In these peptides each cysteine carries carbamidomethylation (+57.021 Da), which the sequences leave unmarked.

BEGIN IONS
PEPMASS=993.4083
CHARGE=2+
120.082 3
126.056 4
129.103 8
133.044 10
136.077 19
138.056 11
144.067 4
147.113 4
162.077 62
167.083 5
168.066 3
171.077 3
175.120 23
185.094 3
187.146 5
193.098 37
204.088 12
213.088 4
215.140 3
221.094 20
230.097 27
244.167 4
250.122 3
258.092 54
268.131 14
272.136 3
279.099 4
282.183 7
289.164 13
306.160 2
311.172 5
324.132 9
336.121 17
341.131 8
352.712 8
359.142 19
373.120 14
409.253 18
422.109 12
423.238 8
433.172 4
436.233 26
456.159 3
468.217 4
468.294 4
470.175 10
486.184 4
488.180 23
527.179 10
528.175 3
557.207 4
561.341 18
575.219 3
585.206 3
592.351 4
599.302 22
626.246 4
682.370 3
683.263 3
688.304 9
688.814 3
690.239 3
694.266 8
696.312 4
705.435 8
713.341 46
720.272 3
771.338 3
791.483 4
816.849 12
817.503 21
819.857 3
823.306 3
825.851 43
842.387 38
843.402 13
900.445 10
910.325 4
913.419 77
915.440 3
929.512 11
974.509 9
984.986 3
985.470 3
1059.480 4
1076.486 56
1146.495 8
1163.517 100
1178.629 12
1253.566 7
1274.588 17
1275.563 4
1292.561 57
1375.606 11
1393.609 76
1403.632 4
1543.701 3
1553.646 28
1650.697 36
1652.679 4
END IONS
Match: GYDPCTESYAENYFNR, 99%
Modified residues: only the fixed ones
Chemical formula: C86H116N22O31S
Mass error: +6.2 ppm
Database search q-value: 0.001
Termini: one end was not made by the enzyme
Residues whose order the peaks leave open: G1-Y2
Marked peaks: 120.08 is immonium F | 133.04 is immonium C(cam) | 136.08 is immonium Y | 175.12 is y1 | 185.09 is internal-DP-CO | 193.10 is a2 | 213.09 is internal-DP | 221.09 is b2 | 230.10 is internal-PC-CO | 258.09 is internal-PC | 272.14 is y2-NH3 | 279.10 is internal-YD | 289.16 is y2 | 336.12 is b3 | 341.13 is internal-PCT-H2O | 359.14 is internal-PCT | 373.12 is internal-DPC | 433.17 is b4 | 436.23 is y3 | 488.18 is internal-PCTE | 575.22 is internal-PCTES | 599.30 is y4 | 688.30 is y11-H2O++ | 696.31 is y5-NH3 | 713.34 is y5 | 816.85 is y13-H2O++ | 825.85 is y13++ | 842.39 is y6 | 910.33 is b8 | 913.42 is y7 | 1076.49 is y8 | 1146.50 is y9-NH3 | 1163.52 is y9 | 1292.56 is y10 | 1375.61 is y11-H2O | 1393.61 is y11 | 1553.65 is y12 | 1650.70 is y13

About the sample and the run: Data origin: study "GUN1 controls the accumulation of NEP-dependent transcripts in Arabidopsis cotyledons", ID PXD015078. Organism(s): Arabidopsis thaliana. Conditions of this sample: strain: Col-0; genotype: wild type; material: seedlings (cotyledons); treatment: lincomycin; time: 6 days after sowing; extract: soluble protein fraction. Digestion of the proteins employed trypsin. The instrument in this experiment was Q Exactive.